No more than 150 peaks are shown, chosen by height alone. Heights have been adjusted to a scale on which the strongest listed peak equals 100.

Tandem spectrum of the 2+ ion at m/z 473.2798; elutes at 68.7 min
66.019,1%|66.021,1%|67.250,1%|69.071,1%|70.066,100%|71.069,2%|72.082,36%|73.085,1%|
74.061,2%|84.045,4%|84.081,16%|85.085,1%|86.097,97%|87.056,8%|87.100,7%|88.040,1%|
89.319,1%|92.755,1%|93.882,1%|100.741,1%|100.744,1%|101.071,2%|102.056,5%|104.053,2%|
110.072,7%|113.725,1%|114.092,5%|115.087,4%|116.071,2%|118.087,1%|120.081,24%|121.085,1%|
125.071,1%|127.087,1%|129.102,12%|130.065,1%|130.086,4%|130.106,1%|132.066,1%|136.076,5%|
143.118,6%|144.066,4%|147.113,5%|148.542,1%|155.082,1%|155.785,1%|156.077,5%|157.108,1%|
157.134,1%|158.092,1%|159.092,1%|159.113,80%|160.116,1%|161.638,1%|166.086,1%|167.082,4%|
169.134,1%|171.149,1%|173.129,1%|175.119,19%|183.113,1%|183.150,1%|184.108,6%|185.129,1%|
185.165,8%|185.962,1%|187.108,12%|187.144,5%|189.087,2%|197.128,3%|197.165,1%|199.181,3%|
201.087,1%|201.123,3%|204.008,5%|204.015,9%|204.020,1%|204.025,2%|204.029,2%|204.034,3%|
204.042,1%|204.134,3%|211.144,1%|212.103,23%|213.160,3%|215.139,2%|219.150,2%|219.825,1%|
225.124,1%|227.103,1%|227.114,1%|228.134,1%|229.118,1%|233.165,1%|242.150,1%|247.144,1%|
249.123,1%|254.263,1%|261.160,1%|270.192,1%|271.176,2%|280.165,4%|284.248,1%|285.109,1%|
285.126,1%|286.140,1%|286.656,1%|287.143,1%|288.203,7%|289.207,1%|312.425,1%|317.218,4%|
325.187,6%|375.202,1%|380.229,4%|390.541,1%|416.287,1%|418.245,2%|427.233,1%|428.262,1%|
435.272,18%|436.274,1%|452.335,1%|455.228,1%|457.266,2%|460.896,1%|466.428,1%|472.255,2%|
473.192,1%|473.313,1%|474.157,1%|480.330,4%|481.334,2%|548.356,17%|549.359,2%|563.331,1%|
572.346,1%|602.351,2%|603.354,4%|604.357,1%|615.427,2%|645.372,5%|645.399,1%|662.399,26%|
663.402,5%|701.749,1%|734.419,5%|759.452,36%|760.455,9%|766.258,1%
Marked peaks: imm(P) (70.066), imm(L/I) (86.097), a2 (159.113), imm(V) (72.082), y6 (759.452), y5 (662.399), imm(F) (120.081), int(PN) (212.103), y1 (175.119), y3 (435.272), y4 (548.356), b2 (187.108), y6 isotope (760.455), imm(N) (87.056), y2 (288.203), imm(L/I) isotope (87.100), int(PNI) (325.187), int(PN-CO) (184.108), y5 isotope (663.402), y5-NH3 (645.372), y6++ (380.229), int(VP) (197.128), y3-NH3 (418.245), imm(P) isotope (71.069), y4 isotope (549.359), int(PNIF) (472.255), y2-NH3 (271.176), y3 isotope (436.274), imm(V) isotope (73.085), int(IF-CO) (233.165), int(NI) (228.134), a2 isotope (160.116), y1-H2O (157.108), imm(F) isotope (121.085), y2 isotope (289.207), y1-NH3 (158.092), int(IF) (261.160), y2-H2O (270.192), int(VP-CO) (169.134), int(NIF) (375.202)
Candidate sequences:
- SVPNIFIR, probability 99%
Modified residues: none; Chemical formula: C44H72N12O11; Explained intensity: 70%; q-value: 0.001; Observed mass: 944.545 Da; Order not shown by the fragments: S1-V2

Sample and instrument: The proteins were cleaved with trypsin. Instrument | Q Exactive.